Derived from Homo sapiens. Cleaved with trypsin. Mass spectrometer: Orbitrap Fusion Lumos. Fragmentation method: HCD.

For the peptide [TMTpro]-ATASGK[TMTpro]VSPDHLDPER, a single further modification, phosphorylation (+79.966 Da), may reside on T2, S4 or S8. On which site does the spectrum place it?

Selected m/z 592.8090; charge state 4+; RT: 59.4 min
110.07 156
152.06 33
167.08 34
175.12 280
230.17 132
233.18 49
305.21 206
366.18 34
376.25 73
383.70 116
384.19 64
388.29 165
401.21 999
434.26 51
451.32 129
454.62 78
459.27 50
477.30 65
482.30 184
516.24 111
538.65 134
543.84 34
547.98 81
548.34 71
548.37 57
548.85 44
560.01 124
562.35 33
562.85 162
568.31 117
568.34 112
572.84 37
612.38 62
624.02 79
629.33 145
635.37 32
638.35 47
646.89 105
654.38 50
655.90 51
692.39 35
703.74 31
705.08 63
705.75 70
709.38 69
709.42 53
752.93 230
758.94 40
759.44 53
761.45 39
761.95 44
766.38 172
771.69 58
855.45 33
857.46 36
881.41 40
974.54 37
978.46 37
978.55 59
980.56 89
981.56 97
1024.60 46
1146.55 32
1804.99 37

So it is S8: [TMTpro]-ATASGK[TMTpro]VS[Phospho]PDHLDPER. Fits S8, not S4: b6++ at 562.85, b7++ at 612.38 and b5 at 692.39. Judged by b2 at 477.30, b3 at 548.34 and b6++ at 562.85, the fit is to S8 and not to T2.

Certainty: almost certain, 99%
Ions assigned: y1 at 175.12, y3 at 401.21, y4 at 516.24, y5 at 629.33, y6 at 766.38, y6++ at 383.70, y7 at 881.41, y8 at 978.46, b1 at 376.25, b2 at 477.30, b3 at 548.34, b4 at 635.37, b5 at 692.39, b6++ at 562.85, b7++ at 612.38, y3-NH3 at 384.19, y10-H3PO4 at 1146.55, b8-H3PO4++ at 646.89, b10-H3PO4++ at 752.93, parent-H3PO4++++ at 568.31, internal DHL at 366.18, H immonium at 110.07, whole tag at 305.21